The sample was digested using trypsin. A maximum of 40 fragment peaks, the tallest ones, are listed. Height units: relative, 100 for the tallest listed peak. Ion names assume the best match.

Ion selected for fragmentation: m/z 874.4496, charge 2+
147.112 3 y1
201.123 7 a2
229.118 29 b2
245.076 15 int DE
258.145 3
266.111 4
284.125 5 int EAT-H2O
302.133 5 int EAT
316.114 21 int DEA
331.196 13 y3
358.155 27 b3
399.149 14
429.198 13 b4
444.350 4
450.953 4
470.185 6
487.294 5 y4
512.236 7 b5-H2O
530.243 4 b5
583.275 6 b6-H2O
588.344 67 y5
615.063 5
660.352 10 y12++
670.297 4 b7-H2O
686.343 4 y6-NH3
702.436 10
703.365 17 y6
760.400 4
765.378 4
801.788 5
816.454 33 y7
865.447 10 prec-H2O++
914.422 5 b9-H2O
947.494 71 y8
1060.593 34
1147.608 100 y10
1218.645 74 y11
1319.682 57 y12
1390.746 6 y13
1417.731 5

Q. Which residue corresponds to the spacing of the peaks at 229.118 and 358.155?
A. The step is 129.037; glutamate (E) has residue mass 129.043 and matches it.

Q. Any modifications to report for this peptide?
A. No, nothing to report.

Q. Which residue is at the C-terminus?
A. K = lysine.

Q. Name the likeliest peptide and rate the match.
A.
#1 LDEATASLMLDTRPSK, 99%